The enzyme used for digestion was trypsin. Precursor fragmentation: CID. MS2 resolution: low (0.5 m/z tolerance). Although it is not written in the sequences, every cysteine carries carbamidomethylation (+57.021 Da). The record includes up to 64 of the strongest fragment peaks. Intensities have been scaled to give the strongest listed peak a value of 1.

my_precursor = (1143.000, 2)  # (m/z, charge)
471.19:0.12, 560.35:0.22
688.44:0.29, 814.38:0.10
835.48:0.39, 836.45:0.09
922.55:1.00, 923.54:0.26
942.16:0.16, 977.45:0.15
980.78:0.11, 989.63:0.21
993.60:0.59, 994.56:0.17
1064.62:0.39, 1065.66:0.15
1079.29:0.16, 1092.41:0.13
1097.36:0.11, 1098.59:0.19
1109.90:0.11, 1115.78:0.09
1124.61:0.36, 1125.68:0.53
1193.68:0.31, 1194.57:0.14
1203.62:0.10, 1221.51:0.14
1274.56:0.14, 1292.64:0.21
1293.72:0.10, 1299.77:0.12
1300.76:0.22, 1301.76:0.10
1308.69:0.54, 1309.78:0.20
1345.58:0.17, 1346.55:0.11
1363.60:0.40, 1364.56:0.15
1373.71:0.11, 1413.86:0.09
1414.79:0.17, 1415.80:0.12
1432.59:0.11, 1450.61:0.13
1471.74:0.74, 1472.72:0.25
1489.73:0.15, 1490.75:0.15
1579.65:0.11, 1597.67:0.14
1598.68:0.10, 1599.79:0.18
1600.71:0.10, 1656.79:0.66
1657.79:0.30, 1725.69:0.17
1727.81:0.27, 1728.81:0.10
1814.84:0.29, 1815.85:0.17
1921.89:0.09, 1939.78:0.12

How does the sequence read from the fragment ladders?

Neutral precursor mass: 2283.985 Da, from m/z 1143.000 at charge 2+.

Starting from water plus a proton (19.018), the y series reads from the C-terminus:
y? 560.35: +541.33 = a gap that this step does not resolve
y? 688.44: +128.09 = K/Q
y? 835.48: +147.04 = F
y? 922.55: +87.07 = S
y? 993.60: +71.05 = A
y? 1064.62: +71.02 = A
y? 1193.68: +129.06 = E
y? 1308.69: +115.01 = D
y? 1471.74: +163.05 = Y
y? 1599.79: +128.05 = K/Q
y? 1656.79: +57.00 = G
y? 1727.81: +71.02 = A
y? 1814.84: +87.03 = S
Remainder from the last y ion to MH+: 470.15 = a gap that this step does not resolve

b series, read from the N-terminus, beginning at a proton (1.007):
b? 471.19: +470.18 = a gap that this step does not resolve
b? 814.38: +343.19 = a gap that this step does not resolve
b? 977.45: +163.07 = Y
b? 1092.41: +114.96 = D
b? 1221.51: +129.10 = E
b? 1292.64: +71.13 = A
b? 1363.60: +70.96 = A
b? 1450.61: +87.01 = S
b? 1597.67: +147.06 = F
b? 1725.69: +128.02 = K/Q
b? 1939.78: +214.09 = a gap, perhaps D + V, or L/I + T
Subtract the last b ion from the whole peptide (MH+, less water): 327.20 = a gap that this step does not resolve

Reading, N- to C-terminus: [gap 470.18]SAG(K/Q)YDEAASF(K/Q)[gap 214.09][gap 327.20] (unresolved stretches are given as masses).

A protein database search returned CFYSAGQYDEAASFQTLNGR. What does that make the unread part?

470.18 = C(+57.02)FY (calculated 470.162)
214.09 = TL (calculated 214.132)
327.20 = NGR (calculated 327.166)
Whole peptide: calculated 2283.985 Da, measured 2283.985.

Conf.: very strong, 99%
Labelled peaks:
560.35	y5
688.44	y6
835.48	y7
922.55	y8
993.60	y9
1064.62	y10
1193.68	y11
1308.69	y12
1471.74	y13
1599.79	y14
1656.79	y15
1727.81	y16
1814.84	y17
989.63	y18²⁺
471.19	b3
814.38	b7
977.45	b8
1092.41	b9
1221.51	b10
1292.64	b11
1363.60	b12
1450.61	b13
1597.67	b14
1725.69	b15
1939.78	b17
1274.56	b11-H2O
1345.58	b12-H2O
1432.59	b13-H2O
1579.65	b14-H2O
1921.89	b17-H2O
836.45	y7 13C
923.54	y8 13C
994.56	y9 13C
1065.66	y10 13C
1194.57	y11 13C
1293.72	b11 13C
1309.78	y12 13C
1364.56	b12 13C
1472.72	y13 13C
1598.68	b14 13C
1600.71	y14 13C
1657.79	y15 13C
1728.81	y16 13C
1815.85	y17 13C